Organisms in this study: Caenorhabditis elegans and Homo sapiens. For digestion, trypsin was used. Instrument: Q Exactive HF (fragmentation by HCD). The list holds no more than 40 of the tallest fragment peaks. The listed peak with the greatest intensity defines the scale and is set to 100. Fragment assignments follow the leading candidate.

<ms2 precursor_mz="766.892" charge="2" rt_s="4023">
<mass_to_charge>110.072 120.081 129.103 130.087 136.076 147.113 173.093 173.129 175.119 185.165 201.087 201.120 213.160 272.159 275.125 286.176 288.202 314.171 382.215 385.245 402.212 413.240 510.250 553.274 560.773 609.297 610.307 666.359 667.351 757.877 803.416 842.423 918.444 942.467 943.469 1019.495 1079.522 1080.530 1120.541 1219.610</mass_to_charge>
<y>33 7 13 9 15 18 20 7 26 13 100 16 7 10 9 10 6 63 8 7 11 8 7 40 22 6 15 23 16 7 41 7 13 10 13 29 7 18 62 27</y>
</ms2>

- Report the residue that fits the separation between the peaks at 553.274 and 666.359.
  The gap amounts to 113.085; the matching residue is leucine or isoleucine (L/I) at residue mass 113.084.

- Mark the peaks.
  y1 175.119, y5 553.274, y6 666.359, y7 803.416, y7 2+ 402.212, y8 918.444, y9 1019.495, y9 2+ 510.250, y10 1120.541, y10 2+ 560.773, y11 1219.610, y11 2+ 610.307, b2 201.087, b3 314.171, b4 413.240, a2 173.093, a3 286.176, a4 385.245, precursor-H2O 2+ 757.877, IV-CO internal 185.165, IV internal 213.160, H immonium 110.072, Y immonium 136.076

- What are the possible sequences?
  AEIVTTDHIGSAYR
Probability: 0.99
Runners-up: n/a

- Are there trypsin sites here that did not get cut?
  No missed cleavages.

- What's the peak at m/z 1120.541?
  Peak at m/z 1120.541, assigned y10: the last 10 residues (TTDHIGSAYR), charge 1+.

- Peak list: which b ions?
  b2, b3 and b4.

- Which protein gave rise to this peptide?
  RuvB-like 2 (ruvb-2, Q9GZH2, Caenorhabditis elegans), residues 414 to 427.